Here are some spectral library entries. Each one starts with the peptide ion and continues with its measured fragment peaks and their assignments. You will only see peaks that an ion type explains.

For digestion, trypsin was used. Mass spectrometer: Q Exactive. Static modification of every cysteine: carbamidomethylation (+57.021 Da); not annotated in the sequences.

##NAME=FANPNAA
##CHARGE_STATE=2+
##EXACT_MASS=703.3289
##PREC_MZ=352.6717
120.081 = 1000 (F immonium)
333.155 = 990 (b3)
219.113 = 633 (b2)
191.118 = 413 (a2)
355.161 = 288 (y4-17)
430.208 = 227 (b4)
161.092 = 197 (y2)
283.140 = 197 (int. ANP)
527.224 = 146 (b5-17)
544.251 = 146 (b5)
413.182 = 117 (b4-17)
326.146 = 115 (int. NPN)
615.287 = 88 (b6)
Reliability: good, 90%